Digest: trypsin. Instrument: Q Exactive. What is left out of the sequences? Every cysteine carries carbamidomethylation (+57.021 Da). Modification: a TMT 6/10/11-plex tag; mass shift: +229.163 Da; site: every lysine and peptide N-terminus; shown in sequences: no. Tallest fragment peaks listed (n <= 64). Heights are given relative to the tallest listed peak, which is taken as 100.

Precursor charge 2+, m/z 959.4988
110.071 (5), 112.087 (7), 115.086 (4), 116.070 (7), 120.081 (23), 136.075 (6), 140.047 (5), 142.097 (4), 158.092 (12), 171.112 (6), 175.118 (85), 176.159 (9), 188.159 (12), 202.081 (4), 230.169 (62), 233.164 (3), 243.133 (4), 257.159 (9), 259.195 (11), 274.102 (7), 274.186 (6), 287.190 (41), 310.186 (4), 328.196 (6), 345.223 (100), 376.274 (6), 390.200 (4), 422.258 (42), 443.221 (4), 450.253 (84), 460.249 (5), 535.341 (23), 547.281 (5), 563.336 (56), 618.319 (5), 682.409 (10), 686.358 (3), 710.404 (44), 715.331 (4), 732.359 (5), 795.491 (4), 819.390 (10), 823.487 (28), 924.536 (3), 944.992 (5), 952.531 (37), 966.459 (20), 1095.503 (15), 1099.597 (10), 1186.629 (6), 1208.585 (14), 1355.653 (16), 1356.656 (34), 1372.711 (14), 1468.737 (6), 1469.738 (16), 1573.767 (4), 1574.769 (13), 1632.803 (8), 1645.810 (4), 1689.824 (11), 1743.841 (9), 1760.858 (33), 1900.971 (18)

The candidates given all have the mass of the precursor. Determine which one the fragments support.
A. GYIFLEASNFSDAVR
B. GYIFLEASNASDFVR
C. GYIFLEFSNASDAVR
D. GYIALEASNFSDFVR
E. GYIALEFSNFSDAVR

C

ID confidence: 0.99
Fragment annotation:
* 112.087 = Imm-R-NH3
* 120.081 = Imm-F
* 136.075 = Imm-Y
* 158.092 = y1-NH3
* 171.112 = internal AV
* 175.118 = y1
* 202.081 = internal SN
* 230.169 = cleaved tag
* 243.133 = internal LE
* 257.159 = y2-NH3
* 259.195 = a1
* 274.102 = internal ASD
* 274.186 = y2
* 287.190 = b1
* 328.196 = y3-NH3
* 345.223 = y3
* 390.200 = internal FLE
* 422.258 = a2
* 443.221 = y4-NH3
* 450.253 = b2
* 460.249 = y4
* 535.341 = a3
* 547.281 = y5
* 563.336 = b3
* 618.319 = y6
* 682.409 = a4
* 710.404 = b4
* 715.331 = y7-NH3
* 732.359 = y7
* 795.491 = a5
* 819.390 = y8
* 823.487 = b5
* 924.536 = a6
* 952.531 = b6
* 966.459 = y9
* 1095.503 = y10
* 1099.597 = b7
* 1186.629 = b8
* 1208.585 = y11
* 1355.653 = y12
* 1468.737 = y13
* 1573.767 = b12